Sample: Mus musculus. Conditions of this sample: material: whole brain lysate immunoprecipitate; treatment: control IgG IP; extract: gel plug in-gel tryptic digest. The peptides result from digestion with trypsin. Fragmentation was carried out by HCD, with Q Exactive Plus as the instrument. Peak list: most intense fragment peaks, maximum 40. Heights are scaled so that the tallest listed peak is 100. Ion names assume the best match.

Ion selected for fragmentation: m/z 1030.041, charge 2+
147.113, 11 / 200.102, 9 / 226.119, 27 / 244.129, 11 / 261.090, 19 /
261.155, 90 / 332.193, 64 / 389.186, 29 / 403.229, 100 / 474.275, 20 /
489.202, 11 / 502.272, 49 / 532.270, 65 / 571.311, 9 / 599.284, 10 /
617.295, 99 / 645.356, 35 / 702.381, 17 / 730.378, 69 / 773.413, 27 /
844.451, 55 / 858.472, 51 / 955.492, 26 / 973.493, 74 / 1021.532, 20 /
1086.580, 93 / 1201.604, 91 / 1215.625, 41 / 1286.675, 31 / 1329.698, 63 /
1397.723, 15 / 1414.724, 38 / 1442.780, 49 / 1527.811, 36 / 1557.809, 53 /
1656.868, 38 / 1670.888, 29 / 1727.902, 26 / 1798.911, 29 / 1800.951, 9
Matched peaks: [(147.113, "y1"), (261.155, "y2"), (332.193, "y3"), (403.229, "y4"), (532.270, "y5"), (645.356, "y6"), (773.413, "y7"), (844.451, "y8"), (1201.604, "y11"), (1329.698, "y12"), (1442.780, "y13"), (1557.809, "y14"), (1670.888, "y15"), (389.186, "b3"), (502.272, "b4"), (617.295, "b5"), (730.378, "b6"), (858.472, "b7"), (973.493, "b8"), (1086.580, "b9"), (1215.625, "b10"), (1286.675, "b11"), (1414.724, "b12"), (1527.811, "b13"), (1727.902, "b15"), (1798.911, "b16"), (244.129, "y2-NH3"), (599.284, "b5-H2O"), (955.492, "b8-H2O"), (474.275, "a4"), (702.381, "a6"), (1021.532, "parent-NH3^2+"), (200.102, "AQ internal"), (261.090, "ME internal"), (489.202, "MEID internal")]
Hits:
1. KMEIDLKDLEAQIEAANK: 0.99
Mods: none; Chemical formula: C88H151N23O31S; Calculated mass: 2058.0667 Da; Share of listed intensity explained: 94%; Bond coverage: 15 of 17; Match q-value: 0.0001; Species: Mus musculus